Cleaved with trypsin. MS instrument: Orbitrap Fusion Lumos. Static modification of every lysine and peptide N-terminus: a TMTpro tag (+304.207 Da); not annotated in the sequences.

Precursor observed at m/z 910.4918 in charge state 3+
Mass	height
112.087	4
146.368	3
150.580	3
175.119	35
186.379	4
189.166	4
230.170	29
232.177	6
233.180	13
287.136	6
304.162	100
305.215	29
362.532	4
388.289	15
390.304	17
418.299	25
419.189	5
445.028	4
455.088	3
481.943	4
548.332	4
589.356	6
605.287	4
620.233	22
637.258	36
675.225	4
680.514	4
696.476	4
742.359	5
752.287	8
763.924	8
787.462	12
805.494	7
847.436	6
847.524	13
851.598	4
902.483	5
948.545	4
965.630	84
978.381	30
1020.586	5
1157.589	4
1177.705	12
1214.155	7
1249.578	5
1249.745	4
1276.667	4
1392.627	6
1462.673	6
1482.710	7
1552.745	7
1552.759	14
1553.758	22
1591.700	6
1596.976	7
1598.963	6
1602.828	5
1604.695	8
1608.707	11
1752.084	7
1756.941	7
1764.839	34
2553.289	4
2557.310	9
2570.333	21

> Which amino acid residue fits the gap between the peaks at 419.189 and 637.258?
The spacing comes out at 218.069. That corresponds to tryptophan (W) with dioxidation, residue mass 218.069.

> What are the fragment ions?
175.119 y1 | 304.162 y2 | 419.189 y3 | 637.258 y4 | 752.287 y5 | 978.381 y7 | 1552.759 y10 | 1764.839 y12 | 418.299 b1 | 965.630 b3 | 1177.705 b5 | 589.356 b5++ | 1752.084 b8 | 287.136 y2-NH3 | 620.233 y4-NH3 | 390.304 a1 | 675.225 int(PEDW[Dioxidation]D) | 787.462 int(PDAAK) | 112.087 Imm-R-NH3 | 305.215 intact tag | 1553.758 y10 isotope

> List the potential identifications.
IKDPDAAKPEDW[Dioxidation]DER, probability 90%

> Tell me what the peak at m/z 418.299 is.
Peak m/z 418.299 -> b1: the first residue (I), charge 1+.